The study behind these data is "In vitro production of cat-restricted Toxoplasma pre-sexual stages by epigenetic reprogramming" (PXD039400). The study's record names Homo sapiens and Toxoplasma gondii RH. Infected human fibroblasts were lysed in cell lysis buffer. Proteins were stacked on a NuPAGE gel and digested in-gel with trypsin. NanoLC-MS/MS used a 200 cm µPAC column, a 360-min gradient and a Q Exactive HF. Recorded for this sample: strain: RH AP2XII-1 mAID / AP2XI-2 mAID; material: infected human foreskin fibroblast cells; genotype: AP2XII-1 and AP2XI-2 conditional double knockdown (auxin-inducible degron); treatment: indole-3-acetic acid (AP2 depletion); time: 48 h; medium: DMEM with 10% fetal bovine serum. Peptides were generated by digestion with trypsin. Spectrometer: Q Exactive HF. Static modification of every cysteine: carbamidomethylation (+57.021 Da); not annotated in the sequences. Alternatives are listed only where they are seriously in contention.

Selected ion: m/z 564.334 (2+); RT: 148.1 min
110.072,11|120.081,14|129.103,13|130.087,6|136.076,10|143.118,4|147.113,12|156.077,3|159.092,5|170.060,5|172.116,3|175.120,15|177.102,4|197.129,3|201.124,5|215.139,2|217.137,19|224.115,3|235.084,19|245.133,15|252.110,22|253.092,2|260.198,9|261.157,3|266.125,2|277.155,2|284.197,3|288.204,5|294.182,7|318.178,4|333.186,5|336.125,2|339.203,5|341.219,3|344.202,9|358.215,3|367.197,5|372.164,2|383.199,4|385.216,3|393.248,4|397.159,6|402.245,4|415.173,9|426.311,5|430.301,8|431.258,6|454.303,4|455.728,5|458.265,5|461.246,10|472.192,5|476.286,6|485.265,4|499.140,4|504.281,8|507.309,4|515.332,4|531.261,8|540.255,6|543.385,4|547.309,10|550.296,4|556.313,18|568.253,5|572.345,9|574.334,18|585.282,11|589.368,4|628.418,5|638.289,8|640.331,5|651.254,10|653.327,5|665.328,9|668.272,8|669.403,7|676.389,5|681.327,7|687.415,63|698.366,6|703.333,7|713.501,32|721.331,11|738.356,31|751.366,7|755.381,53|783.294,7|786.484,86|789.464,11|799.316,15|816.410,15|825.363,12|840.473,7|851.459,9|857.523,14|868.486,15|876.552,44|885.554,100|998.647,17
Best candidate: NHYGLLGILK
Assignment confidence: confident, 99%
Modified residues: none
Molecular formula: C53H86N14O13
Calculated monoisotopic mass: 1126.6499 Da
Backbone bonds with an ion: 9 of 9
Source protein: NOT2 / NOT3 / NOT5 family domain-containing protein (BN1205_077300, B9QBV0)
Location: 123-132
Species: Toxoplasma gondii
Fragment assignments:
b7: 755.38
y8: 876.55
y7: 713.50
b7-NH3: 738.36
b2: 252.11
b2-NH3: 235.08
y1-H2O: 129.10
y1: 147.11
imm H: 110.07
b5: 585.28
imm Y: 136.08
y2: 260.20
b3: 415.17
y4: 430.30
b6-NH3: 681.33
b6: 698.37
y1-NH3: 130.09
b3-H2O: 397.16
b5-NH3: 568.25
b4: 472.19
y5: 543.39
y9++: 507.31
internal GLLG: 341.22
internal GLL: 284.20
a2: 224.12